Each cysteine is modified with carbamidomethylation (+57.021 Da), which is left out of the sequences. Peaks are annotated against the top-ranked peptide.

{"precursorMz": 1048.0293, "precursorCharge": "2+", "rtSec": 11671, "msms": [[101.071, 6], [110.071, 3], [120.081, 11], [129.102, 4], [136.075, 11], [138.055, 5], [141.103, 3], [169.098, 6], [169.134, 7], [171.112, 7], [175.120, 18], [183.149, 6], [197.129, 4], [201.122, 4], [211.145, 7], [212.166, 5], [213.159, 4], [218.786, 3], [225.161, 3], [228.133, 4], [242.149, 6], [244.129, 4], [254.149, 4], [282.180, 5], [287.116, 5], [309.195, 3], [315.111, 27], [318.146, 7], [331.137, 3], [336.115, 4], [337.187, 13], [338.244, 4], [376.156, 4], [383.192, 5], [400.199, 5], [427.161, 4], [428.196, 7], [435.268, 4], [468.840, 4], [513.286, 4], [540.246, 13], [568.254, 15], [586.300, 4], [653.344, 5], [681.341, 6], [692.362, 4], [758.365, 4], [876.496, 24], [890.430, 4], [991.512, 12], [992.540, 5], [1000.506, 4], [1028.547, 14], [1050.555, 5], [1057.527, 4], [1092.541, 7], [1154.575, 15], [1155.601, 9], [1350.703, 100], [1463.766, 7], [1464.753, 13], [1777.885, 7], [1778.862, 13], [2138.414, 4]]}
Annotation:
y12 1350.70
internal PGC 315.11
y8 876.50
y1 175.12
y10 1154.58
b6-CH4SO 568.25
y9 991.51
immonium F 120.08
immonium Y 136.08
internal LP 211.15
internal PGCL 428.20
y16 1777.89
y13 1463.77
b2 171.11
internal PV-CO 169.13
b3 318.15
internal LAG 242.15
internal LP-CO 183.15
b3-CH4SO 254.15
y6 692.36
internal PV 197.13
y3 435.27
Potential peptides:
1. LGM(ox)PGCLPVYDALAGEFIR | 0.99
Elemental formula: C94H147N23O27S2; Theoretical neutral mass: 2094.0278 Da; Mass error: +7.7 ppm; Protein: Endoplasmic reticulum resident protein 29 (ERP29, P30040); Protein positions: 152-170; Taxon: Homo sapiens; Precursor neutral mass: 2094.044 Da; Stretches of unproven order: L1-G2, P4-C6, P8-V9, A12-L13, A14-E16, F17-I18

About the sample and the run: Material from Homo sapiens was analysed. Sample conditions: material: breast tumour tissue (FFPE) spiked with super-SILAC mix. The spectra were recorded with HCD fragmentation.